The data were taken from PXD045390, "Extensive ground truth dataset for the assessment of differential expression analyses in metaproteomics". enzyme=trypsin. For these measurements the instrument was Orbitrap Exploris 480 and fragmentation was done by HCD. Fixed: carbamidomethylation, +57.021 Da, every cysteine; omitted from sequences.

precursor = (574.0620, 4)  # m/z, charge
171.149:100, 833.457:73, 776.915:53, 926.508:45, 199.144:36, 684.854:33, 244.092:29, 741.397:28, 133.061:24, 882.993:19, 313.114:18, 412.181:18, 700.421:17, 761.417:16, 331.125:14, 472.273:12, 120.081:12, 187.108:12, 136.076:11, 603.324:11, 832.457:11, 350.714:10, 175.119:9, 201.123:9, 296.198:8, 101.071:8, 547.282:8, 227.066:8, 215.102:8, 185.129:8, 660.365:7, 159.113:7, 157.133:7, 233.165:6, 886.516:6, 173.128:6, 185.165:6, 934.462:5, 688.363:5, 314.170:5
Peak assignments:
- 175.119: y1
- 700.421: y6
- 350.714: y6^2
- 472.273: y8^2
- 603.324: y10^2
- 684.854: y11^2
- 741.397: y12^2
- 776.915: y13^2
- 833.457: y14^2
- 882.993: y15^2
- 926.508: y16^2
- 199.144: b2
- 314.170: b3
- 171.149: a2
- 157.133: internal LA-CO
- 159.113: internal SV-CO
- 185.129: internal LA
- 187.108: internal SV
- 215.102: internal VD
- 244.092: internal DQ
- 313.114: internal DQS-H2O
- 331.125: internal DQS
- 101.071: imm. Q
- 120.081: imm. F
- 136.076: imm. Y
Suggested sequence: VVDQSVLAIYFDKDGVVNRR (99%)
Molecular formula: C102H165N29O31; Calculated monoisotopic mass: 2292.2226 Da; Error: -1.6 ppm; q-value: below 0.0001; Protein match: Outer membrane protein (RL1635, Q1MIT0); Position in protein: 98-117; Taxon: Rhizobium johnstonii; Neutral mass: 2292.219 Da
Looks chimeric with: LSLATLSDVAR (2+, m/z 573.33): b2 201.123, y5 547.282, y6 660.365, y7 761.417, y8 832.457